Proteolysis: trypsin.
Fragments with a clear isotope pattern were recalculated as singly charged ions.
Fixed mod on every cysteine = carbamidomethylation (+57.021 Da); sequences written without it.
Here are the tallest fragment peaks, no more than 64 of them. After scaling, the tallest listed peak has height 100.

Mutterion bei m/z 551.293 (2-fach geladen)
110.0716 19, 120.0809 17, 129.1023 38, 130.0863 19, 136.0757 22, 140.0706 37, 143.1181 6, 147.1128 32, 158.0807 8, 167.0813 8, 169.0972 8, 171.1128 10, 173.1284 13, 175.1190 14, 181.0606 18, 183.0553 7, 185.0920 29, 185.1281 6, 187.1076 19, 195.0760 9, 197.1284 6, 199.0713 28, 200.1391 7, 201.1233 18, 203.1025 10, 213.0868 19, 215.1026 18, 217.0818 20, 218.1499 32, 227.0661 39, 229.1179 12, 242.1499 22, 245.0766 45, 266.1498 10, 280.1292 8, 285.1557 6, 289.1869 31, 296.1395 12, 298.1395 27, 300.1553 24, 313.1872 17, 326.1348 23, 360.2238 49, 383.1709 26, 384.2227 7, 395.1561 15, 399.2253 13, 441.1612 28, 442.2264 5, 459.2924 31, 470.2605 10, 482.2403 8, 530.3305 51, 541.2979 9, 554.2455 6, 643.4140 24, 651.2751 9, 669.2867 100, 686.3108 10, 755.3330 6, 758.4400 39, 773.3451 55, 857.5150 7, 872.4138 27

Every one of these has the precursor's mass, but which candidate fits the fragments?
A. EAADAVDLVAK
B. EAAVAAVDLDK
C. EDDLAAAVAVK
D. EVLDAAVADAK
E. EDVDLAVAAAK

Selected: E, EDVDLAVAAAK.

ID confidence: secure
Assigned peaks: 129.1023 y1-H2O; 130.0863 y1-NH3; 147.1128 y1; 200.1391 y2-H2O; 201.1233 y2-NH3; 217.0818 a2; 218.1499 y2; 227.0661 b2-H2O; 242.1499 int. AVA; 245.0766 b2; 289.1869 y3; 300.1553 int. DLA; 313.1872 int. AVAA; 326.1348 b3-H2O; 360.2238 y4; 399.2253 int. VDLA; 441.1612 b4-H2O; 459.2924 y5; 530.3305 y6; 554.2455 b5-H2O; 643.4140 y7; 758.4400 y8; 857.5150 y9